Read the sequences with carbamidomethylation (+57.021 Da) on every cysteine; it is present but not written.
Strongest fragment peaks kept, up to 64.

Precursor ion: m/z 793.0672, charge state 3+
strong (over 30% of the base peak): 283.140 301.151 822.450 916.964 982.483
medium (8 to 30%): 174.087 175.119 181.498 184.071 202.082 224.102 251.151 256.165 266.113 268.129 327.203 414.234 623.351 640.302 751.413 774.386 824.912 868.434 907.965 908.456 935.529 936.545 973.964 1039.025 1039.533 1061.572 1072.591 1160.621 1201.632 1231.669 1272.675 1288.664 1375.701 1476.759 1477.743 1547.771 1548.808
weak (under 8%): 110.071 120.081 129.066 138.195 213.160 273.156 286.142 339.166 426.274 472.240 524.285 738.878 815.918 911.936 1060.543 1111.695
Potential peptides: {"NSVIMPSTATSSEHLAQVYSVR": "99%"}
Modifications: none
Elemental formula: C101H165N29O35S
Intensity explained: 77%
Cleavages seen: 18 of 21
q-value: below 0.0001
Species: Toxoplasma gondii
Measured neutral mass: 2376.180 Da
Order not fixed by the main ion series: N1-S2, Y19-V21
Fragment assignments: imm. H (110.071); a2 (174.087); y1 (175.119); b2-H2O (184.071); b2 (202.082); int. VI (213.160); int. HL (251.151); int. PST-H2O (268.129); a3 (273.156); b3-H2O (283.140); int. PST (286.142); b3 (301.151); b4 (414.234); y4 (524.285); y5 (623.351); y13^2 (738.878); y6 (751.413); y14^2 (774.386); y15-H2O^2 (815.918); y7 (822.450); y15^2 (824.912); y16^2 (868.434); y17-H2O^2 (907.965); y17-NH3^2 (908.456); y17^2 (916.964); y8 (935.529); y18-NH3^2 (973.964); y18^2 (982.483); y19^2 (1039.025); y19^2+i (1039.533); y9 (1072.591); y10 (1201.632); y11 (1288.664); y12 (1375.701); y13 (1476.759); y14 (1547.771)

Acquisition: The sample under study is from Toxoplasma gondii ME49. Sample conditions: strain: ME49; extract: in-gel tryptic digest. Protein digestion was performed with trypsin. Spectra from Orbitrap Eclipse.